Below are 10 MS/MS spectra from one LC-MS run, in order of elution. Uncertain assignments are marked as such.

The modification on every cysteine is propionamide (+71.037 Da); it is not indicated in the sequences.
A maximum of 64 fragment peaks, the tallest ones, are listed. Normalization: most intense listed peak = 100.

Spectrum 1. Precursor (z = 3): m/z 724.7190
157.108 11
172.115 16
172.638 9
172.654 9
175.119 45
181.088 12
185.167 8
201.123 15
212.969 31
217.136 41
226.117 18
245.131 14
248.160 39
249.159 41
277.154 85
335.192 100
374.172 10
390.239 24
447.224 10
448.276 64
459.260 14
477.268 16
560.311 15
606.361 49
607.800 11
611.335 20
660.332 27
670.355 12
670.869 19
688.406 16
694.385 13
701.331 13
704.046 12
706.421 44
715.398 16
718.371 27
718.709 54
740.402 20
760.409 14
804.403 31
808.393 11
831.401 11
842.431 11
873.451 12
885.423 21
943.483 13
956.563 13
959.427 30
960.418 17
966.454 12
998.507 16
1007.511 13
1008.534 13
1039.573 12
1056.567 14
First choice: RQWTEEEVRGALAENLLR selected as M+2 (0.90)
Source protein: Dipeptidase 1 (DPEP1, Q3SZM7) | Organism: Bos taurus | Precursor neutral mass: 2171.135 Da (M+2 peak)
Matched peaks:
- 157.108: y1-H2O
- 175.119: y1
- 606.361: y11++
- 607.800: b9++
- 670.869: y12++
- 701.331: b5
- 715.398: y6
- 718.371: prec-NH3+++
- 718.709: prec-NH3+++ isotope
- 885.423: b15++
- 943.483: y16++
- 959.427: b7
- 998.507: b17++
- 1007.511: y17++

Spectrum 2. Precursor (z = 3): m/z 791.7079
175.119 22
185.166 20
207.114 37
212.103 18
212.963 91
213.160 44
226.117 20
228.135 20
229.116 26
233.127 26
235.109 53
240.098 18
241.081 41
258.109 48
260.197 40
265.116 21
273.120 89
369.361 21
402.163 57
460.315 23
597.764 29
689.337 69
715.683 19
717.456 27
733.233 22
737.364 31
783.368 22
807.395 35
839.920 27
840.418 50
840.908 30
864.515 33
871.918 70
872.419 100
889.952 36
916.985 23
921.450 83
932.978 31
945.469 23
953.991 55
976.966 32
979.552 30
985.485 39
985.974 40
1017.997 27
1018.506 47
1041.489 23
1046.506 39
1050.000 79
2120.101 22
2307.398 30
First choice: SGQEQVEDRDTM[Oxidation]DFSGLSLIK selected as M+2 (0.99)
Source protein: Huntingtin-interacting protein 1-related protein (HIP1R, A0AAA9TRR7) | Organism: Bos taurus | Precursor neutral mass: 2372.102 Da (M+2 peak)
Matched peaks:
- 260.197: y2
- 273.120: b3
- 402.163: b4
- 460.315: y4
- 717.456: y7
- 807.395: y14++
- 839.920: y15-CH4SO++
- 840.418: y15-CH4SO++ isotope
- 864.515: y8
- 871.918: y15++
- 872.419: y15++ isotope
- 921.450: y16++
- 976.966: y17-NH3++
- 979.552: y9
- 985.485: y17++
- 1017.997: y18-CH4SO++
- 1018.506: y18-CH4SO++ isotope
- 1041.489: y18-NH3++
- 1050.000: y18++

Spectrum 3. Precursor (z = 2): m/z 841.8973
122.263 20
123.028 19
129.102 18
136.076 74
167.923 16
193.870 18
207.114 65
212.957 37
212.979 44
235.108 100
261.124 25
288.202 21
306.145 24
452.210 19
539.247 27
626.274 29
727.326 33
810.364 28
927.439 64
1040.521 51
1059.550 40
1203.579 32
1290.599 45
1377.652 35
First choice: YAASSYLSLTSSDW[Trp->Kynurenin]K (0.85); alternatively another sequence or form (0.15)
Precursor mass error: -2.1 ppm | Precursor neutral mass: 1681.780 Da
Matched peaks:
- 129.102: y1-H2O
- 136.076: Imm-Y
- 207.114: a2
- 235.108: b2
- 306.145: b3
- 452.210: y3
- 539.247: y4
- 626.274: y5
- 727.326: y6
- 927.439: y8
- 1040.521: y9
- 1203.579: y10
- 1290.599: y11
- 1377.652: y12

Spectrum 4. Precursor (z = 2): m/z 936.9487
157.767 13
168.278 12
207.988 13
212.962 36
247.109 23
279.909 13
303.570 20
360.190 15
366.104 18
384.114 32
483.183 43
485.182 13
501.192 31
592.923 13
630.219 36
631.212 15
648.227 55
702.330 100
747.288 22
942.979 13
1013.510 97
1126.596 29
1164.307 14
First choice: [Formyl]-NGDSVM[Oxidation]VLPTIPEEEAK (0.40); alternatively another sequence or form (0.60)
Precursor neutral mass: 1871.883 Da
Matched peaks:
- 247.109: int. VM[Oxidation]
- 384.114: b4-H2O
- 483.183: b5-H2O
- 501.192: b5
- 630.219: b6-H2O
- 648.227: b6
- 702.330: y6
- 1013.510: y9
- 1126.596: y10

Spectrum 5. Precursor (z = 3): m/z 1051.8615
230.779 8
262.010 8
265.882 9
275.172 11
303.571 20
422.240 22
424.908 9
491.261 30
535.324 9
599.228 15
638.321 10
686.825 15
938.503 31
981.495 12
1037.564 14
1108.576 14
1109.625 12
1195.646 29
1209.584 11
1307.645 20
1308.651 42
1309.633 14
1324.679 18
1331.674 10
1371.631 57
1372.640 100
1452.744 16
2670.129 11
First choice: AKQYPPSTQVELQNDGAESAVFQQLFQK selected as M+2 (0.75); alternatively AKQYPPSTQVELQN[Deamidated]DGAESAVFQQLFQK selected as M+1 (0.05); alternatively another sequence or form (0.20)
Source protein: Villin-1 (VIL1, Q3SZP7) | Organism: Bos taurus | Precursor neutral mass: 3152.563 Da (M+2 peak)
Matched peaks (top candidate):
- 275.172: y2
- 422.240: y3
- 491.261: b4
- 535.324: y4
- 938.503: y7
- 1037.564: y8
- 1195.646: y10
- 1324.679: y11
- 1452.744: y13

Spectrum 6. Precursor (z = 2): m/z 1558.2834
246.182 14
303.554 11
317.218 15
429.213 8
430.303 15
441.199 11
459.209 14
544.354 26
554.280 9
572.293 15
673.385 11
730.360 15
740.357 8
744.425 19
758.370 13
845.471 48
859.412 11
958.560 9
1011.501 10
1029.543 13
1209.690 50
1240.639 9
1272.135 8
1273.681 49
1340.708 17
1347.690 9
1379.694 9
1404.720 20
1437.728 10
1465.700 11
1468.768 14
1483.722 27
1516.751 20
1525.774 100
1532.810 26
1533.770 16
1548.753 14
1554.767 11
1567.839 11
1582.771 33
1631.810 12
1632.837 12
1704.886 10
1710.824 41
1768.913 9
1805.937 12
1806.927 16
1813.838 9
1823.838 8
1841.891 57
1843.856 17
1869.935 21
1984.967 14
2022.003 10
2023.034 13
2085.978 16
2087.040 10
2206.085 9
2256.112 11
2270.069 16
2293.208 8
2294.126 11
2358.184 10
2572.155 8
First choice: LEDTLWTGLTDTHVQMPM[Oxidation]AITAENLAVK selected as M+1 (0.98)
Source protein: 3-ketoacyl-CoA thiolase, mitochondrial (ACAA2, Q3T0R7) | Organism: Bos taurus | Precursor neutral mass: 3114.552 Da (M+1 peak)
Matched peaks:
- 246.182: y2
- 317.218: y3
- 429.213: int. PM[Oxidation]AI
- 430.303: y4
- 441.199: b4-H2O
- 459.209: b4
- 544.354: y5
- 554.280: b5-H2O
- 572.293: b5
- 673.385: y6
- 740.357: b6-H2O
- 744.425: y7
- 758.370: b6
- 845.471: y8
- 859.412: b7
- 958.560: y9
- 1011.501: b9-H2O
- 1029.543: b9
- 1209.690: y12-CH4SO
- 1272.135: y23++
- 1273.681: y12
- 1404.720: y13
- 1465.700: b13-H2O
- 1483.722: b13
- 1525.774: prec-CH4SO++
- 1532.810: y14
- 1548.753: prec-H2O++
- 1582.771: b14
- 1710.824: b15
- 1768.913: y16
- 1823.838: b16-H2O
- 1841.891: b16
- 1869.935: y17
- 1984.967: y18
- 2085.978: b18
- 2206.085: b20-CH4SO
- 2256.112: y21
- 2270.069: b20

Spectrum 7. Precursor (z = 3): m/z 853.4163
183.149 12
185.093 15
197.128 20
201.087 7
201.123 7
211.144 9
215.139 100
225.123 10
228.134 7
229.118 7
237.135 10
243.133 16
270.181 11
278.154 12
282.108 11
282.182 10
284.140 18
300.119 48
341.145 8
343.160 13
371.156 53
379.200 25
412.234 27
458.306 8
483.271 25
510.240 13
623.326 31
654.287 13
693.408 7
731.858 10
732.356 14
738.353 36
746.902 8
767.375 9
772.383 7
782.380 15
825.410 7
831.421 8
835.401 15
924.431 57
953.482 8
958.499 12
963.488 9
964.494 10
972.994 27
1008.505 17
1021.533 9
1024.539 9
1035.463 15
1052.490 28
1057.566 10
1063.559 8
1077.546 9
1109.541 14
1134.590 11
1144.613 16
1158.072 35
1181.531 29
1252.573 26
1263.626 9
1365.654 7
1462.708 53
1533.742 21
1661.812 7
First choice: EIPSDAPWKAPLAEQWDLMTMK selected as M+1 (0.99)
Source protein: Amine oxidase [flavin-containing] B (MAOB, P56560) | Organism: Bos taurus | Precursor neutral mass: 2557.227 Da (M+1 peak)
Matched peaks:
- 183.149: int. IP-CO
- 185.093: int. PS
- 201.087: int. AE
- 201.123: int. DL-CO
- 211.144: int. IP
- 215.139: a2
- 225.123: b2-H2O
- 229.118: int. DL
- 243.133: b2
- 278.154: y2
- 282.108: int. PSD-H2O
- 282.182: int. APL
- 284.140: int. PW
- 300.119: int. PSD
- 371.156: int. PSDA
- 379.200: y3
- 412.234: int. PWK
- 483.271: int. APWK
- 510.240: y4
- 623.326: y5
- 654.287: int. PSDAPW
- 693.408: int. PWKAPL
- 731.858: y12++
- 732.356: y12++ isotope
- 738.353: y6
- 767.375: y13++
- 772.383: y20+++
- 831.421: y14++
- 924.431: y7
- 972.994: y16++
- 1008.505: y17++
- 1035.463: y8-NH3
- 1052.490: y8
- 1077.546: b10-H2O
- 1109.541: y19++
- 1158.072: y20++
- 1181.531: y9
- 1252.573: y10
- 1365.654: y11
- 1462.708: y12
- 1533.742: y13

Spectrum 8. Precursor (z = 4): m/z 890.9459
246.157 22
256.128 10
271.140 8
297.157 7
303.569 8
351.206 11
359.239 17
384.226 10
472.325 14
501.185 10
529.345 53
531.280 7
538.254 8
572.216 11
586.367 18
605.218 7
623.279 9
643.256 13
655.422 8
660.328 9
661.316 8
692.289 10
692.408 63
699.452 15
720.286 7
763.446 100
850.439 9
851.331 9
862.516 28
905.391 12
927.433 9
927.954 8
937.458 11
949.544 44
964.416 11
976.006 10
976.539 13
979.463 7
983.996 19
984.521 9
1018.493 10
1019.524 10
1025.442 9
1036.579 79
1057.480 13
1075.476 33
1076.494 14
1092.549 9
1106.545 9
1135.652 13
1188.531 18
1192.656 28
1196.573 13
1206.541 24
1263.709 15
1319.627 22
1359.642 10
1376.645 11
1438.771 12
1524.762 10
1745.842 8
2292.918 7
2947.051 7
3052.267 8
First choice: EIISEM[Oxidation]GELGMLGPTIQGYSCAGVSSVAYGLLAR selected as M+1 (0.95)
Source protein: Glutaryl-CoA dehydrogenase, mitochondrial (GCDH, Q2KHZ9) | Organism: Bos taurus | Precursor neutral mass: 3559.754 Da (M+1 peak)
Matched peaks:
- 246.157: y2
- 256.128: int. GPT
- 359.239: y3
- 472.325: y4
- 529.345: y5
- 692.408: y6
- 763.446: y7
- 862.516: y8
- 905.391: b8
- 927.954: y18-H2O++
- 949.544: y9
- 1036.579: y10
- 1057.480: b10-H2O
- 1092.549: y21++
- 1135.652: y11
- 1188.531: b11-H2O
- 1192.656: y12
- 1206.541: b11
- 1263.709: y13
- 1319.627: b12
- 1376.645: b13
- 1524.762: y15

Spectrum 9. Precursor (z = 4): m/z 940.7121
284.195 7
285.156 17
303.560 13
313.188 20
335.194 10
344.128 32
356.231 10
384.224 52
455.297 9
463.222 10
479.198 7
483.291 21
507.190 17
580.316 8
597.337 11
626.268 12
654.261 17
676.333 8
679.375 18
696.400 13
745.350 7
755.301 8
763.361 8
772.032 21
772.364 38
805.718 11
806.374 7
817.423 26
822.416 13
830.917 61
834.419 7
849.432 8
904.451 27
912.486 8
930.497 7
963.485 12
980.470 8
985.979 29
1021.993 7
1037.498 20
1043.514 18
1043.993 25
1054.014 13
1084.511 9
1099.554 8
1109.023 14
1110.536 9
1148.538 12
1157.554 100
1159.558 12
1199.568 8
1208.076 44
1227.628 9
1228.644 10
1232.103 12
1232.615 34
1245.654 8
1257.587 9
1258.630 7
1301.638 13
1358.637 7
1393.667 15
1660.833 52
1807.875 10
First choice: VVNAVGGVSFLDSVTPMDYFPGLNLEGYPNRDSTK selected as M+1 (0.99)
Source protein: Alpha-aminoadipic semialdehyde synthase, mitochondrial (AASS, A8E657) | Organism: Bos taurus | Precursor neutral mass: 3758.819 Da (M+1 peak)
Matched peaks:
- 285.156: int. VNA
- 313.188: b3
- 335.194: y3
- 344.128: int. PMD
- 356.231: a4
- 384.224: b4
- 455.297: a5
- 463.222: int. SFLD
- 483.291: b5
- 507.190: int. PMDY
- 580.316: b7-NH3
- 597.337: b7
- 654.261: int. PMDYF
- 679.375: b8-NH3
- 696.400: b8
- 772.032: y20+++
- 772.364: y20+++ isotope
- 805.718: y21+++
- 817.423: y7
- 822.416: y15-NH3++
- 830.917: y15++
- 904.451: y16++
- 912.486: b10-H2O
- 930.497: b10
- 980.470: y8
- 985.979: y17++
- 1037.498: y9
- 1043.514: y18++
- 1109.023: y19++
- 1148.538: y10-H2O
- 1157.554: y20++
- 1199.568: y21-NH3++
- 1208.076: y21++
- 1227.628: b13-H2O
- 1228.644: b13-NH3
- 1245.654: b13
- 1257.587: y22++
- 1358.637: y24++
- 1393.667: y12
- 1660.833: y15
- 1807.875: y16

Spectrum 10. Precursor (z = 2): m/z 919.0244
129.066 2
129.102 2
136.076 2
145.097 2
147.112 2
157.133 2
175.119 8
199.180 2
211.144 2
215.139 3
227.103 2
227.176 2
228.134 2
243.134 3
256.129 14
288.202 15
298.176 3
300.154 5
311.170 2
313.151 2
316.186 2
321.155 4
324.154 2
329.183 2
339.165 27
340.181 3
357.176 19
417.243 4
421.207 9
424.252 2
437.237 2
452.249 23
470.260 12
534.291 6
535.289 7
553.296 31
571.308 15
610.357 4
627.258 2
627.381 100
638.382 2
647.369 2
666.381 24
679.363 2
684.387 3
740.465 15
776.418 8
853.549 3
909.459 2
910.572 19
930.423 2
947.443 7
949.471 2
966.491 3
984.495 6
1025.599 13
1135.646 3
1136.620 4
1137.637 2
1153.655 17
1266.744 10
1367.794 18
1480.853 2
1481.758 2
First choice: [Formyl]-VQTLTLQDGLIPLEIR (0.85); alternatively another sequence or form (0.15)
Precursor mass error: -0.8 ppm | Source protein: Methanethiol oxidase (SELENBP1, Q2KJ32) | Organism: Bos taurus | Precursor neutral mass: 1836.034 Da
Matched peaks:
- 175.119: y1
- 199.180: int. LI-CO
- 211.144: int. IP
- 215.139: int. TL
- 227.176: int. LI
- 228.134: a2
- 243.134: int. LE
- 256.129: b2
- 288.202: y2
- 298.176: int. TLT-H2O
- 316.186: int. TLT
- 329.183: a3
- 339.165: b3-H2O
- 357.176: b3
- 417.243: y3
- 452.249: b4-H2O
- 470.260: b4
- 553.296: b5-H2O
- 571.308: b5
- 610.357: y5-NH3
- 627.381: y5
- 666.381: b6-H2O
- 684.387: b6
- 740.465: y6
- 853.549: y7
- 909.459: b8-H2O
- 910.572: y8
- 966.491: b9-H2O
- 984.495: b9
- 1025.599: y9
- 1135.646: y10-H2O
- 1136.620: y10-NH3
- 1153.655: y10
- 1266.744: y11
- 1367.794: y12

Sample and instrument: Taxon: Bos taurus. The sample: strain: German Holstein; material: kidney cortex and medulla; medium: total mixed ration, 15% crude protein. The digesting enzyme was trypsin. What were the spectra measured on? Q Exactive HF.